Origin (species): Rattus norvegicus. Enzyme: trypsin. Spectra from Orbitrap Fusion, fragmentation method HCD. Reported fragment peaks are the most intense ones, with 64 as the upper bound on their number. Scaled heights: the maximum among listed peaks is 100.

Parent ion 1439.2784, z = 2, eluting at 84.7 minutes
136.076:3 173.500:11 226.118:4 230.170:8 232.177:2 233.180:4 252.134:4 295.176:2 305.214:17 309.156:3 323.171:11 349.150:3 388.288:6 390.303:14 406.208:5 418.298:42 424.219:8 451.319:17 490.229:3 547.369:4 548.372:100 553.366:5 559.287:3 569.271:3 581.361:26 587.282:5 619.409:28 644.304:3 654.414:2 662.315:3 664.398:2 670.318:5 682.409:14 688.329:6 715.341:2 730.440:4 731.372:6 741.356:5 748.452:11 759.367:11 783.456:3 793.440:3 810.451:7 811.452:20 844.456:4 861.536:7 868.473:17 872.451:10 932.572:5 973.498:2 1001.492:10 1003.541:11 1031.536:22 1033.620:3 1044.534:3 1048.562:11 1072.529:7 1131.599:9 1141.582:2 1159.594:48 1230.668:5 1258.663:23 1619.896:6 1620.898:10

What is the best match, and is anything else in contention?
(tmtpro)-LYTEGYQVPPGATYTAIEAPK(tmtpro) [99%]

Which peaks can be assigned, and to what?
136.08 -> Y immonium | 226.12 -> internal PGA | 252.13 -> internal PPG | 305.21 -> whole tag | 323.17 -> internal PPGA | 349.15 -> internal GYQ | 390.30 -> a1 | 418.30 -> b1 | 424.22 -> internal PPGAT | 451.32 -> y1 | 490.23 -> internal PGATY | 548.37 -> y2 | 553.37 -> a2 | 581.36 -> b2 | 587.28 -> internal PPGATY | 619.41 -> y3 | 654.41 -> a3 | 664.40 -> b3-H2O | 682.41 -> b3 | 730.44 -> y4-H2O | 748.45 -> y4 | 783.46 -> a4 | 793.44 -> b4-H2O | 810.45 -> y13 2+ | 811.45 -> b4 | 861.54 -> y5 | 868.47 -> b5 | 932.57 -> y6 | 1003.54 -> a6 | 1031.54 -> b6 | 1033.62 -> y7 | 1131.60 -> a7 | 1141.58 -> b7-H2O | 1159.59 -> b7 | 1230.67 -> a8 | 1258.66 -> b8 | 1619.90 -> y13 | 1620.90 -> y13 13C

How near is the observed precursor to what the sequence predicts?
The deviation from the calculated m/z of 1439.2801 is -1.2 ppm.

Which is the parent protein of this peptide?
NADH dehydrogenase [ubiquinone] iron-sulfur protein 2, mitochondrial (Ndufs2, Q641Y2), residues 384 to 404.